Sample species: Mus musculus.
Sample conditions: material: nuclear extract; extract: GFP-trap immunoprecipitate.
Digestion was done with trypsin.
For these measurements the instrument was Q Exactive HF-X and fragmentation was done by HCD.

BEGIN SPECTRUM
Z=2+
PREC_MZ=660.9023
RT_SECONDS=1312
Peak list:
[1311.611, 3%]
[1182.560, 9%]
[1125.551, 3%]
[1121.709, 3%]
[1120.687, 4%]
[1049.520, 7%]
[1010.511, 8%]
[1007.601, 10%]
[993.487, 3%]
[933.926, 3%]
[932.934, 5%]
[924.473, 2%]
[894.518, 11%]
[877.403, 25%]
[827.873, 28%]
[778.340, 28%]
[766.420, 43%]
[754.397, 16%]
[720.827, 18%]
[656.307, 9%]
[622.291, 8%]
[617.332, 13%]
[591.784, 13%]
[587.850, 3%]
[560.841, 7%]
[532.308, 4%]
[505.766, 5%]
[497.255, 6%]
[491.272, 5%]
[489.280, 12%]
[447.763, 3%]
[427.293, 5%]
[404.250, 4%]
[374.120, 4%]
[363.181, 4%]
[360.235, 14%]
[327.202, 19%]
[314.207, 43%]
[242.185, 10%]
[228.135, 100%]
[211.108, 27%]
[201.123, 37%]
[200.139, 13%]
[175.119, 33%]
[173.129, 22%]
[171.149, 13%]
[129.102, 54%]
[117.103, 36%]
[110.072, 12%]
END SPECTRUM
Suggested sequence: SLLLKPHQKEK
Reliability: 0.99
Mods: none
Theoretical neutral mass: 1319.7925 Da
Matched intensity: 35%
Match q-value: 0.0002
Species: Mus musculus
Stretches of unproven order: S1-L2, P6-H7, K9-E10
Peak assignments:
  110.07 immonium H
  129.10 y1-H2O
  173.13 a2
  201.12 b2
  314.21 b3
  363.18 internal-PHQ
  404.25 y3
  427.29 b4
  447.76 y7²⁺
  491.27 internal-KPHQ
  532.31 y4
  560.84 y9²⁺
  587.85 b10²⁺
  766.42 y6
  894.52 y7
  1007.60 y8
  1120.69 y9
Apparently also in the isolation window: VQVVDEEGDQQHQEGKR, charge 3, m/z 660.98; its peaks: y1 175.12, b2 228.14, b3 327.20, y3 360.24, y4 489.28, y5 617.33, y6 754.40, y8 1010.51, y10 1182.56, y11 1311.61